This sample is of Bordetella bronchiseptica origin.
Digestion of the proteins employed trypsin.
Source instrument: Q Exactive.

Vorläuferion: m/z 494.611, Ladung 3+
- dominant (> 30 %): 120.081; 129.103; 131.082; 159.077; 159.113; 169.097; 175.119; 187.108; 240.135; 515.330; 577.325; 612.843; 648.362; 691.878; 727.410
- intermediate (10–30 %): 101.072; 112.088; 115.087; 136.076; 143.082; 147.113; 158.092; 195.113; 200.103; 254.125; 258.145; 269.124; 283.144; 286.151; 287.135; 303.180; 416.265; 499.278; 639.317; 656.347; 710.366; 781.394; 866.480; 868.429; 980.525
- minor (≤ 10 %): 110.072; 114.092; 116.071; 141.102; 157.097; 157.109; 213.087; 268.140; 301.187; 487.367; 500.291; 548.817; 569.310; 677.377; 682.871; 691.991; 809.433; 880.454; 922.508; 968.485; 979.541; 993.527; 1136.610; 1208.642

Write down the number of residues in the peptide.
14 amino acid residues.

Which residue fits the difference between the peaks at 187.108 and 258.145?
The separation is 71.037, consistent with alanine (A) at residue mass 71.037.

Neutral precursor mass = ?
1480.811 Da, calculated as (m/z − 1.00728) × 3.

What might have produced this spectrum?
VSAAGVNRPDVLQR
Posterior probability: 99%

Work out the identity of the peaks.
y1 +R: 175.119
y2 +Q: 303.180
y3 +L: 416.265
y4 +V: 515.330
y6 +PD: 727.410
y8++ +NR: 499.278
y9++ +V: 548.817
y10++ +G: 577.325
y11++ +A: 612.843
y12++ +A: 648.362
y13++ +S: 691.878
b2 +VS: 187.108
b3 +A: 258.145
y1-H2O: 157.109
y1-NH3: 158.092
y2-NH3: 286.151
y7-NH3: 866.480
y8-H2O: 979.541
y8-NH3: 980.525
y10-NH3: 1136.610
y13-H2O++: 682.871
b2-H2O: 169.097
b3-H2O: 240.135
a2: 159.113
internal AA-CO: 115.087
internal GV-CO: 129.103
internal SA-CO: 131.082
internal AA: 143.082
internal GV: 157.097
internal SA: 159.077
internal AAG: 200.103
internal PD: 213.087
internal SAAG: 287.135
Q immonium: 101.072
R-NH3 immonium: 112.088

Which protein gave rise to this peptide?
NAD(P)H quinone oxidoreductase, PIG3 family (L490_3660, A0ABR4RL30), residues 34 to 47.

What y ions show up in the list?
y1, y2, y3, y4, y6, y8, y9, y10, y11, y12 and y13.

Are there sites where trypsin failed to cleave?
None present.

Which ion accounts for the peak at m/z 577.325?
m/z 577.325, ion y10++, the last 10 residues (GVNRPDVLQR), charge 2+.